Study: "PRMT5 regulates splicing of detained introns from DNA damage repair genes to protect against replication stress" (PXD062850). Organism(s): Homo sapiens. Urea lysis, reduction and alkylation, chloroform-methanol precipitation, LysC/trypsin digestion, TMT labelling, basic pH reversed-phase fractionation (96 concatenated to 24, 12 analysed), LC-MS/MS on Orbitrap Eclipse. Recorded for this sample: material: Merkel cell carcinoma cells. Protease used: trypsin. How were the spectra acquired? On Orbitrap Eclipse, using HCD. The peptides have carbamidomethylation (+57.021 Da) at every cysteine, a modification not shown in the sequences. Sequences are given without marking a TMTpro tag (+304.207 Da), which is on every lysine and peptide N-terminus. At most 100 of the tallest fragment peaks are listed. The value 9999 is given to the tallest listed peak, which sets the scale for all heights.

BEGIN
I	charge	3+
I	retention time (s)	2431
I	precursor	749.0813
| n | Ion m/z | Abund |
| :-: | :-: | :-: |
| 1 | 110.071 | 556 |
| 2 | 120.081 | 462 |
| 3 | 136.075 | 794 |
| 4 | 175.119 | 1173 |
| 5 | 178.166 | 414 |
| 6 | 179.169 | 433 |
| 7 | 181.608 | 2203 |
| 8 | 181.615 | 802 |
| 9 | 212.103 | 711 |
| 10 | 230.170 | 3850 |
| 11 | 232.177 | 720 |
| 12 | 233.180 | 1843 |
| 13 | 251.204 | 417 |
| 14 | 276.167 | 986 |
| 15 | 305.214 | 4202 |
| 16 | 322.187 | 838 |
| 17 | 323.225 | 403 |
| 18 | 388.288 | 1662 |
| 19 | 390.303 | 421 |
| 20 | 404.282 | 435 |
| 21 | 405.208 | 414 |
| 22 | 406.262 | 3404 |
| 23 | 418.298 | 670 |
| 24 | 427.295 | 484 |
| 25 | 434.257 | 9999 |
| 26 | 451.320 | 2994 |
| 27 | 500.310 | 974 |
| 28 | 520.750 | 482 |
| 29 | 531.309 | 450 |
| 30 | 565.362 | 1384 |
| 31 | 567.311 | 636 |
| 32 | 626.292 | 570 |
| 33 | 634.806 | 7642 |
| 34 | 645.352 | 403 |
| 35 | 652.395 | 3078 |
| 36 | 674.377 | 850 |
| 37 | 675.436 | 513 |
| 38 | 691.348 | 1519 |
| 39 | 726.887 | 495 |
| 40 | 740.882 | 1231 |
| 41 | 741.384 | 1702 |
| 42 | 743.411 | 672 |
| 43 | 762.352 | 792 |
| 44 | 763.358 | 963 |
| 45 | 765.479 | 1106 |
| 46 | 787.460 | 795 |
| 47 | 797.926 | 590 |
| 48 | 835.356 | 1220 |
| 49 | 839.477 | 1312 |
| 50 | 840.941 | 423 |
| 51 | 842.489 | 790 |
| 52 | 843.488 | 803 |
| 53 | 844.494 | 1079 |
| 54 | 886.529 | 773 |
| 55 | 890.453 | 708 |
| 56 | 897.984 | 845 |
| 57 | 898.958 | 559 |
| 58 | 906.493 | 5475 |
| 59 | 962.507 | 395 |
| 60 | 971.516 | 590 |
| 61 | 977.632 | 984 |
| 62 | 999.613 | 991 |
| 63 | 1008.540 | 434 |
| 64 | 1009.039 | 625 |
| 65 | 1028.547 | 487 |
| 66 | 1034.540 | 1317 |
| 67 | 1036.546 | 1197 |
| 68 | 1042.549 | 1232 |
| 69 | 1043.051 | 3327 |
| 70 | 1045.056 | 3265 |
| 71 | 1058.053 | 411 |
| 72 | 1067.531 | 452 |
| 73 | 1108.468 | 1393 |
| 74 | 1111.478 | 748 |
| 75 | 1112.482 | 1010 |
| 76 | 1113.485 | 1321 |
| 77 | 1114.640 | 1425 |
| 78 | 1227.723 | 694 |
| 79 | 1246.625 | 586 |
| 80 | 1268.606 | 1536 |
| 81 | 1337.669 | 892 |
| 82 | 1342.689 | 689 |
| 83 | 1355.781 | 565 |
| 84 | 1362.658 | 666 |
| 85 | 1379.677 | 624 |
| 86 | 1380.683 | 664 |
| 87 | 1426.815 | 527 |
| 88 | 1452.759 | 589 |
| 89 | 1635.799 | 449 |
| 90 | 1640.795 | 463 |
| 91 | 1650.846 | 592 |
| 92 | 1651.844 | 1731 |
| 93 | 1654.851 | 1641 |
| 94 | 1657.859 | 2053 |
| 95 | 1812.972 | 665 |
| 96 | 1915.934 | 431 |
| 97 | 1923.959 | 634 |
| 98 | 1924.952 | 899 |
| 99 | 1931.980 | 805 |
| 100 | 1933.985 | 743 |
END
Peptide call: unknown
Precursor neutral mass: 2244.222 Da